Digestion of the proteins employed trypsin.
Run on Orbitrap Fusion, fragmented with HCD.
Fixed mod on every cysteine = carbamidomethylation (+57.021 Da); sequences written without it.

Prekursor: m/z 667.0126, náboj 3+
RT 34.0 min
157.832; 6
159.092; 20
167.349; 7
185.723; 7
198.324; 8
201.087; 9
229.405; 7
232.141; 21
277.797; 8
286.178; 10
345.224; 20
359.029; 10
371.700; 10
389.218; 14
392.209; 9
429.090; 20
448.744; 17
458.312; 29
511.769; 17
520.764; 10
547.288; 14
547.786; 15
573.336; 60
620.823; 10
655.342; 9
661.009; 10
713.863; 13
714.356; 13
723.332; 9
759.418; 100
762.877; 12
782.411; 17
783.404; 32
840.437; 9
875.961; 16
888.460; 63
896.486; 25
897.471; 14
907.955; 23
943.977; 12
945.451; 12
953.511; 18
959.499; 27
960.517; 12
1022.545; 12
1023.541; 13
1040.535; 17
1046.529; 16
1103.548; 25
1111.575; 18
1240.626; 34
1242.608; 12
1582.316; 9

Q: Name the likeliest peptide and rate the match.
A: LASRPEQ(deam)LGSAEWDLIGR
Reliability: highly likely

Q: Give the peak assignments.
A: y6 (759.418) | y7 (888.460) | y5 (573.336) | b12 (1240.626) | b7 (783.404) | y4 (458.312) | y8 (959.499) | y10 (1103.548) | b8 (896.486) | y16++ (907.955) | y2 (232.141) | imm. W (159.092) | y3 (345.224) | b11 (1111.575) | b9 (953.511) | b10 (1040.535) | b8++ (448.744) | b10-H2O++ (511.769) | y9 (1046.529) | b11-NH3++ (547.786) | b11-H2O++ (547.288) | b10-H2O isotope (1023.541) | b13++ (713.863) | b10-H2O (1022.545) | precursor-H2O+++ (661.009) | y6-NH3++ (371.700) | b12++ (620.823) | b10++ (520.764) | internal AE (201.087) | b7++ (392.209)

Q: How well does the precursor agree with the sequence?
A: Taking 667.0130 as the calculated m/z, the error equals -0.5 ppm.

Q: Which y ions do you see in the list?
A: y2, y3, y4, y5, y6, y7, y8, y9, y10 and y16.

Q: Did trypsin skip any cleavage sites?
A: No missed sites.